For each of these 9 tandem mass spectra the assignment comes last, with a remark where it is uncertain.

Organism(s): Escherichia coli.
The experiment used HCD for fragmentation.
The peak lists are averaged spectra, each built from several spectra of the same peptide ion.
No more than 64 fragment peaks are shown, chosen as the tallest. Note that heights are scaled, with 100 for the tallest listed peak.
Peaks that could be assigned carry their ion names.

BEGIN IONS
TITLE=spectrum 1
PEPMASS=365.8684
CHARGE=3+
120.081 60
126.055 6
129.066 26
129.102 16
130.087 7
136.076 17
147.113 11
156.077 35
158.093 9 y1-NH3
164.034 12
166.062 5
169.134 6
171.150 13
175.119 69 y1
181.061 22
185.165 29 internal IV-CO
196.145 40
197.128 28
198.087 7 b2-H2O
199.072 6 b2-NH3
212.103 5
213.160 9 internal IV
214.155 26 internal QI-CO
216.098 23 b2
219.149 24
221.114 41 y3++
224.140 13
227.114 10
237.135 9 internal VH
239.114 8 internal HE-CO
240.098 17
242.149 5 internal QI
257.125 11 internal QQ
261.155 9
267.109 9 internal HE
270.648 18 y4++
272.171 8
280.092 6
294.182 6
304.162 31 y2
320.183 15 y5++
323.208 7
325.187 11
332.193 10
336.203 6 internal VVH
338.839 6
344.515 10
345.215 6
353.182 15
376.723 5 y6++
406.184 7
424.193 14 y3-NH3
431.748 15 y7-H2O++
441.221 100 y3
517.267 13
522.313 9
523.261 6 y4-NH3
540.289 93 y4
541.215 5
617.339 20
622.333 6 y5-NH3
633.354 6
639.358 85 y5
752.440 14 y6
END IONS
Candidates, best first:
  SQQIVVHER: 99%
PTMs: none; Species: Escherichia coli

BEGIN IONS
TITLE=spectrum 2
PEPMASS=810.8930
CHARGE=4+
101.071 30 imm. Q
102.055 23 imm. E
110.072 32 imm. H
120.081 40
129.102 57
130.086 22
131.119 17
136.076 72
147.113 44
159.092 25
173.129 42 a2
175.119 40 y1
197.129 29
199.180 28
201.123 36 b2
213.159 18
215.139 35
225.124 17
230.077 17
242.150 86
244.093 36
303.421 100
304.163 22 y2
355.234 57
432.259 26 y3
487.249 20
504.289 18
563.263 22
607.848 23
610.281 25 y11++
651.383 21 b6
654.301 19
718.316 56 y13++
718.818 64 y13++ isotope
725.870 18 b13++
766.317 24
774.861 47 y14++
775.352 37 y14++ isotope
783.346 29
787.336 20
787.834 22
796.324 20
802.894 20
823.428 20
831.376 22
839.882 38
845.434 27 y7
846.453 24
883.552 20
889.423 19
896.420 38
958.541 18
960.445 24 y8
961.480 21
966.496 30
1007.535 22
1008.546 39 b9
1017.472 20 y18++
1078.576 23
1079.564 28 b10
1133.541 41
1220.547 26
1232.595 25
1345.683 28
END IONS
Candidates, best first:
  SLSLHLLN[+0.9840]EAQNELELSEGSDDNEGIKER: 50%
  SLSLHLLNEAQNELELSEGSDDN[+0.9840]EGIKER: 40%
The site of the modification is ambiguous.
Species: Escherichia coli

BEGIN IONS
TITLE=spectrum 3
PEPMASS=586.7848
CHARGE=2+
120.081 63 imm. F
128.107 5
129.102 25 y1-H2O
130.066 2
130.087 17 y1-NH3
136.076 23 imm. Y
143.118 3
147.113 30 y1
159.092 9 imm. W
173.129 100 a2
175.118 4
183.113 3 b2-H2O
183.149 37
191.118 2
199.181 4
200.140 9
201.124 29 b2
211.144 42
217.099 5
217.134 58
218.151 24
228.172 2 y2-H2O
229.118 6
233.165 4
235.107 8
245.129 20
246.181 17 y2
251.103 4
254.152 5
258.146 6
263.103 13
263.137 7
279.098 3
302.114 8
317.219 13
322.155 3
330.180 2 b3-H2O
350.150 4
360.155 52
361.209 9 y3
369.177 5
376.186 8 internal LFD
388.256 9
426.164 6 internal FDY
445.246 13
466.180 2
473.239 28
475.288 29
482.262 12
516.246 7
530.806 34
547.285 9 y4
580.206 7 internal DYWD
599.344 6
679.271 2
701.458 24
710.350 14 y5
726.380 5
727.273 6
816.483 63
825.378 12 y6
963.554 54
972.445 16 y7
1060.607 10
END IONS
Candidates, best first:
  SLFDYWDVK: 99%
PTMs: none

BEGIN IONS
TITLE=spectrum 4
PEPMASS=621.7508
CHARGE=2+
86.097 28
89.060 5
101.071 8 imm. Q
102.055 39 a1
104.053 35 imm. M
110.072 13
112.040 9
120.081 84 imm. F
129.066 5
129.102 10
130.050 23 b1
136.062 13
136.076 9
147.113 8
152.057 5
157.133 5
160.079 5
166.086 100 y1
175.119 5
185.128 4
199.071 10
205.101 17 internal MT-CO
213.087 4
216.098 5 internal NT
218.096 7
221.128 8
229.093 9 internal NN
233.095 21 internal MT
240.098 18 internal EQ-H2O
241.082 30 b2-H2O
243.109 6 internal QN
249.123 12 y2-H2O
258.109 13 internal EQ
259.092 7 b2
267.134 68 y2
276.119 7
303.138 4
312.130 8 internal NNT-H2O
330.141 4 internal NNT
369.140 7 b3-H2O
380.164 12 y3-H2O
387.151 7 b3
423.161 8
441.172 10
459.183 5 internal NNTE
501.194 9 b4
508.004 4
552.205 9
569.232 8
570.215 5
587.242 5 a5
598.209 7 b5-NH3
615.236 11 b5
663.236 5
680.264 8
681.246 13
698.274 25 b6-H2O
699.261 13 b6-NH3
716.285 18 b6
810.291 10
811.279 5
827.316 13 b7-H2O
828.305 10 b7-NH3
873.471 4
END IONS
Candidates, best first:
  [+42.0106]-SEQNNTEMTF: 99%
PTMs: acetylation on the N-terminus; Species: Escherichia coli

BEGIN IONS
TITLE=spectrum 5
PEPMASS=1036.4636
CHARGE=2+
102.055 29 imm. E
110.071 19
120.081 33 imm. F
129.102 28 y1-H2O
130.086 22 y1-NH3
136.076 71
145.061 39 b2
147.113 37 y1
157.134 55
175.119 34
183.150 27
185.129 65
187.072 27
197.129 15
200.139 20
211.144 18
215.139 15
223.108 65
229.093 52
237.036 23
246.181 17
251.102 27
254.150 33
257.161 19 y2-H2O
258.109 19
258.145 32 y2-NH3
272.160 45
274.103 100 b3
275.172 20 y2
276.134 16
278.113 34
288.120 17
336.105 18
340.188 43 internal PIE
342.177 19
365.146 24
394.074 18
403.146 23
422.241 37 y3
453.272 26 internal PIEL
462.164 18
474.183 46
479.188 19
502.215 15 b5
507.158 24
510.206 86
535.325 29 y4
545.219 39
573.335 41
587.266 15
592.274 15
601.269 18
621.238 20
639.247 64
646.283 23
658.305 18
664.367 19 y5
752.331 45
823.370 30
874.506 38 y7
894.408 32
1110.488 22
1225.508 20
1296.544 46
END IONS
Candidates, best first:
  SGEIDM[+15.9949]TN[+0.9840]N[+0.9840]SMPIELFQK: 55%
  SGEIDMTN[+0.9840]N[+0.9840]SM[+15.9949]PIELFQK: 40%
The site of the modification is ambiguous.
Species: Escherichia coli

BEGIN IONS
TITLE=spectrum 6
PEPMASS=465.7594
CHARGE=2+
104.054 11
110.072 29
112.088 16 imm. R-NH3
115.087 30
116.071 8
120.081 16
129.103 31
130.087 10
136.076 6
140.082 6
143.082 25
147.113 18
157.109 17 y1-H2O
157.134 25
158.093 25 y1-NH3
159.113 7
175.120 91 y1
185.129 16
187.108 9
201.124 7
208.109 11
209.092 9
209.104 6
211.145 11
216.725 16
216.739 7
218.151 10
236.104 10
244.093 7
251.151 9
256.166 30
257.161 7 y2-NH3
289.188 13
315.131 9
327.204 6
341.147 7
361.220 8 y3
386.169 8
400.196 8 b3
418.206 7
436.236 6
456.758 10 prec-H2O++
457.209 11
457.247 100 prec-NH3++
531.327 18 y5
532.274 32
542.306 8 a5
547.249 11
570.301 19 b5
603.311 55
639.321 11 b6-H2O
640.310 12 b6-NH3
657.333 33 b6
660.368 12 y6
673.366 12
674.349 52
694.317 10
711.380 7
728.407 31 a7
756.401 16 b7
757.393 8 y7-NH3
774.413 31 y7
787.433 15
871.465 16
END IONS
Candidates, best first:
  RNEGISVR: 99%
PTMs: none

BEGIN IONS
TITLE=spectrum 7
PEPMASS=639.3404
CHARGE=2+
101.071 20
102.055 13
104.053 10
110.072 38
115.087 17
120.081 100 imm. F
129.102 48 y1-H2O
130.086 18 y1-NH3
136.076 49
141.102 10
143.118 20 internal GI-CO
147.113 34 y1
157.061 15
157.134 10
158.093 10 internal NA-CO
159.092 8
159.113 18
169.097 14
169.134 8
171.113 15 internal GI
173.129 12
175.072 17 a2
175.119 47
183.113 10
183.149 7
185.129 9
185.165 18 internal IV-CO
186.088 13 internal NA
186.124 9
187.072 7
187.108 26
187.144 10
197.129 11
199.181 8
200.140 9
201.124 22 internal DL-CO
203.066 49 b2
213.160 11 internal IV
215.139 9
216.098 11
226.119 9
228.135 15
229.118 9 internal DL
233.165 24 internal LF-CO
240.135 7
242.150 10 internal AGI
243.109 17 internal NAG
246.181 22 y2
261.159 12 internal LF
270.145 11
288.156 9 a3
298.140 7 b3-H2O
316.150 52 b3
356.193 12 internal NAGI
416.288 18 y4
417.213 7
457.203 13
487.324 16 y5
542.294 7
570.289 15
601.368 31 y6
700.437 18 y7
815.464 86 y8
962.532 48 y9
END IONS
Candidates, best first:
  SDLFN[+0.9840]VNAGIVK: 99%
PTMs: deamidation on N5; Species: Escherichia coli

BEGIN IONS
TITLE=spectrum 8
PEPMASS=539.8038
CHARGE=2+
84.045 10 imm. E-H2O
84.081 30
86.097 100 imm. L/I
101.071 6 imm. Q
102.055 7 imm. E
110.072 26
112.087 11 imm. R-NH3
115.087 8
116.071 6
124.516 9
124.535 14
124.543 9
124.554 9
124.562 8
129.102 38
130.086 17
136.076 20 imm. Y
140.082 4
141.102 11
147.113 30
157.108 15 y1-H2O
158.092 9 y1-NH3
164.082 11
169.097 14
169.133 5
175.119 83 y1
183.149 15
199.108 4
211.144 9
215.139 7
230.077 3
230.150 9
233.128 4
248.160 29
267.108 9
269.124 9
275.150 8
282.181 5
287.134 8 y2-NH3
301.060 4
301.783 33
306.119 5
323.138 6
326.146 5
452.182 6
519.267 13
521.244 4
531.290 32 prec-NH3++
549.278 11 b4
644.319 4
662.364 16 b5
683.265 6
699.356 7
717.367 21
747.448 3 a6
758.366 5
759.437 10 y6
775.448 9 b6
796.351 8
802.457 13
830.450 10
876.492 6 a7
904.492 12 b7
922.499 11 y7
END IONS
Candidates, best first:
  RYTQLIER: 99%
PTMs: none; Species: Escherichia coli

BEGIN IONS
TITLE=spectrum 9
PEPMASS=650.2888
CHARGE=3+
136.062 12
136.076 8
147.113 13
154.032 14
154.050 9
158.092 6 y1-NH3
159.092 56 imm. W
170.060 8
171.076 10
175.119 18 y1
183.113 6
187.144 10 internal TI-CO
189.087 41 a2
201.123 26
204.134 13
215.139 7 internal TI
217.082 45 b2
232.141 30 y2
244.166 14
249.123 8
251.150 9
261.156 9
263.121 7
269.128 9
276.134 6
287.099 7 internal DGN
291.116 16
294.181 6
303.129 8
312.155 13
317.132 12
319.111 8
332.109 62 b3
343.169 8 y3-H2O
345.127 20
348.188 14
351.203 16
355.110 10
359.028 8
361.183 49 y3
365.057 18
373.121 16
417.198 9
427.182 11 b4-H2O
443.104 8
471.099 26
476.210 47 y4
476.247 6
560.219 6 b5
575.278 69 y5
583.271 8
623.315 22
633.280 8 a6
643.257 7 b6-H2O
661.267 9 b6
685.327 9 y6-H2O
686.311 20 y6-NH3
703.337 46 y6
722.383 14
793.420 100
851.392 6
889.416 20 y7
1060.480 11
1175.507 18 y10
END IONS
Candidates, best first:
  SEDIDTIDGNWQVDEGR: 99%
PTMs: none